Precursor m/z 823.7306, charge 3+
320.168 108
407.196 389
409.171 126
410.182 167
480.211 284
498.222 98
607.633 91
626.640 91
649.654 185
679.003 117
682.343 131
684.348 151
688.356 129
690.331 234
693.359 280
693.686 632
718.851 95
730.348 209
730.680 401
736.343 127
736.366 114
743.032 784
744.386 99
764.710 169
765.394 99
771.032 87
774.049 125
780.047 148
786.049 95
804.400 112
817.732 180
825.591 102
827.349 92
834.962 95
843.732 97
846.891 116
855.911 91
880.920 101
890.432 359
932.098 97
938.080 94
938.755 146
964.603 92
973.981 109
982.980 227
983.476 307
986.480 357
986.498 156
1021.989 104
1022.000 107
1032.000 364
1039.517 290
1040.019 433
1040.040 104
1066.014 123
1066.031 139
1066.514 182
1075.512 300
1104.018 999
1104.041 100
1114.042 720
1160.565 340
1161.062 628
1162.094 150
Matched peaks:
320.17,y3 +GLM
407.20,y4 +S
690.33,y6 +PW
986.48,y18²⁺
1022.00,y19²⁺ +A
1114.04,y21²⁺ +PS
743.03,y21³⁺
786.05,y22³⁺ +E
498.22,b5
890.43,b17²⁺
1032.00,b19²⁺ +PW
1075.51,b20²⁺ +S
1104.02,b21²⁺ +G
1160.57,b22²⁺ +L
409.17,b4-H2O
480.21,b5-H2O
1066.51,b20-H2O²⁺
817.73,precursor-H2O³⁺
1161.06,b22²⁺ isotope
Peptide matches:
  [+42.0106]-AEPSAPESKHKSSLNSSPWSGLM | 90%
Modifications: acetylation on the N-terminus; Formula: C106H165N29O37S; Monoisotopic mass: 2468.1642 Da; Matched intensity: 48%; Backbone bonds with an ion: 9 of 22; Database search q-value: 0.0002; From protein: Dolichyl-diphosphooligosaccharide--protein glycosyltransferase subunit STT3B (Stt3b, Q3TDQ1); Position in protein: 2-24; Protein's organism: Mus musculus

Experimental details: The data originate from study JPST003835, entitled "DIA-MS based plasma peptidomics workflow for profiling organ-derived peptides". The sample comes from Mus musculus. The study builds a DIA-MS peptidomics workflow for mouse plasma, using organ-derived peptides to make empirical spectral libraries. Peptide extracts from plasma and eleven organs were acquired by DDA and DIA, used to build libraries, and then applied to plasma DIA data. Conditions of this sample: material: kidney; extract: endogenous peptide extract. Digestion: none; peptides measured without protease treatment. Instrument | timsTOF HT.